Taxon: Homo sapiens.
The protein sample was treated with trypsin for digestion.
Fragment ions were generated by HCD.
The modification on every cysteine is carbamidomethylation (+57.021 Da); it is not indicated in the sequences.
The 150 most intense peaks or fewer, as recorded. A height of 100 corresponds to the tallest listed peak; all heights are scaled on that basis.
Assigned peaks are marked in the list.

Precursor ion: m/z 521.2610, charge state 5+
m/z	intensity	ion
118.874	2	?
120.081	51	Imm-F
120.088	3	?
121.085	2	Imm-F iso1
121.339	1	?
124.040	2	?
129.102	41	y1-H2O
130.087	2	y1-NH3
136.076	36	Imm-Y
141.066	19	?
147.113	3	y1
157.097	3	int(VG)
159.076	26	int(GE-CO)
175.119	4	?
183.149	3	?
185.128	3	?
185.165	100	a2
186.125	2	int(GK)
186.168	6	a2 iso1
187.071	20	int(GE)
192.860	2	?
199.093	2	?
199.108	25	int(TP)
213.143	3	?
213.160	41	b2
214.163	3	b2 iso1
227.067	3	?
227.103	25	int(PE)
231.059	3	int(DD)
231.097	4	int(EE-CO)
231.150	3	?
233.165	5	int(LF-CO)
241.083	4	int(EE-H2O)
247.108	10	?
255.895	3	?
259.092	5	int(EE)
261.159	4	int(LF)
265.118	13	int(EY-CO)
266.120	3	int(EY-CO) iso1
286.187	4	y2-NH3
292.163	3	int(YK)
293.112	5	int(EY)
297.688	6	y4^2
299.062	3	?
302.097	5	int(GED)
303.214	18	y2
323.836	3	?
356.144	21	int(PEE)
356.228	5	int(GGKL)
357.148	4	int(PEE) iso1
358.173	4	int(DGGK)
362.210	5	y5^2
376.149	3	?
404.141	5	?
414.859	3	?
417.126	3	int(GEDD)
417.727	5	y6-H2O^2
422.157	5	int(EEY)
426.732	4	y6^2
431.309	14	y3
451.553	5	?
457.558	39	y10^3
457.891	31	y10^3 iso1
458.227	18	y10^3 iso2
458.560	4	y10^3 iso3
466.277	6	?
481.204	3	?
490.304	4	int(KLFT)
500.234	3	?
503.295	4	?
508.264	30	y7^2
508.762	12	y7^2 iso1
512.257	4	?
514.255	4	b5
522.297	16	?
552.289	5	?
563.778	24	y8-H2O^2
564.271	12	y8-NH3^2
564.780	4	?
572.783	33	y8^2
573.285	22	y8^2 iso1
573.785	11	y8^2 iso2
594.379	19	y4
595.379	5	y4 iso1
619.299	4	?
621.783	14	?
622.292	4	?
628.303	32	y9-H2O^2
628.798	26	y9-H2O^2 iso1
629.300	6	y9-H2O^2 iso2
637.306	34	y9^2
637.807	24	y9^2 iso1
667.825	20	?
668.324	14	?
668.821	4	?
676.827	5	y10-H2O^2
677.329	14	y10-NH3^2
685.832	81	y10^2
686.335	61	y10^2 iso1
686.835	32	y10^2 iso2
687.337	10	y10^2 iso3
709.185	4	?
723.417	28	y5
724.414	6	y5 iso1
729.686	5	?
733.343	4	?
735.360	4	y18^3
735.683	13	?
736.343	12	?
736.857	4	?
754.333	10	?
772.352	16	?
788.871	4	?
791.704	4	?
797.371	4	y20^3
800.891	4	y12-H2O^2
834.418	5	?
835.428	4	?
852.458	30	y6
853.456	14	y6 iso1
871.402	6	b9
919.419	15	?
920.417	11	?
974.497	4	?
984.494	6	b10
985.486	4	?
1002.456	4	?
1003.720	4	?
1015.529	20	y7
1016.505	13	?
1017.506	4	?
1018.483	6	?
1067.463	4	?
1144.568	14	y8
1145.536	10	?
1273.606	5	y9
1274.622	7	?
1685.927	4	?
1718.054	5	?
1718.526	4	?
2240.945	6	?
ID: IVGEDDGGKLFTPEEYEEYKRK
Confidence in the match: firm, 99%
Modifications: none
Molecular formula: C116H176N28O40
Theoretical neutral mass: 2601.2599 Da
Mass error: +3.4 ppm
Explained intensity: 77%
Backbone bonds with an ion: 15 of 21
Protein: Protein FAM221A (FAM221A, A4D161)
Organism: Homo sapiens